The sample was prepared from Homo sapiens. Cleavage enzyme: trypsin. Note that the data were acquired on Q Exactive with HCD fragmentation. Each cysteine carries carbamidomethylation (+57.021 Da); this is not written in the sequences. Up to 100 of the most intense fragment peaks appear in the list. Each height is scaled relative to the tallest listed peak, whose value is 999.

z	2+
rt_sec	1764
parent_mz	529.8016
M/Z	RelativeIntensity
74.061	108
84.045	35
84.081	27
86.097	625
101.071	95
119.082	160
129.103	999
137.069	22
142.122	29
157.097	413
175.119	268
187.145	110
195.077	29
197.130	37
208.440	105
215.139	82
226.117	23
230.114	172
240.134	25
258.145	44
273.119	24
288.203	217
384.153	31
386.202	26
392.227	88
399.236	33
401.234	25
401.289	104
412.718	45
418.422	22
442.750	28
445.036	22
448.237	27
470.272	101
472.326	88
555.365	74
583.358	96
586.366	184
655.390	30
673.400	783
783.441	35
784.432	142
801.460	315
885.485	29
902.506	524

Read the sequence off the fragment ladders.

Given a precursor m/z of 529.8016 and a charge of 2+, the neutral mass equals 1057.589 Da.

y ions in order from the C-terminus, measured from water plus a proton (19.018):
y1 175.119: +156.101 = R
y2 288.203: +113.084 = L/I
y3 401.289: +113.086 = L/I
y4 472.326: +71.037 = A
y5 586.366: +114.040 = N
y6 673.400: +87.034 = S
y7 801.460: +128.060 = Q
y8 902.506: +101.046 = T
The whole peptide (MH+) lies 156.09 above the last y ion, matching tentatively R, or G + V, order unknown

The b ladder begins at 1.007 (a proton) and is read from the N-terminus:
b 157.097: +156.090 = tentatively R, or G + V, order unknown
b 258.145: +101.048 = T
b 386.202: +128.057 = Q

Putting the steps together: {156.090}TQSNALLR. This is not a full sequence. Each L may be isoleucine.

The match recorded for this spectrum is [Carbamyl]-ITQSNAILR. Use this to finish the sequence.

156.090 Da is [Carbamyl]-I, whose residues add up to 156.090.
Its calculated mass is 1057.588 Da, and the precursor gives 1057.589.

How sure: 0.85
Annotation:
129.103 a1+
673.400 y6+
86.097 immonium L/I
902.506 y8+
157.097 b1+
801.460 y7+
175.119 y1+
288.203 y2+
586.366 y5+
230.114 internal TQ
784.432 y7-NH3+
74.061 immonium T
401.289 y3+
101.071 immonium Q
392.227 y7-H2O++
472.326 y4+
258.145 b2+
84.045 immonium Q-NH3
655.390 y6-H2O+
885.485 y8-NH3+
442.750 y8-H2O++
386.202 b3+
240.134 b2-H2O+
401.234 y7++
273.119 internal SNA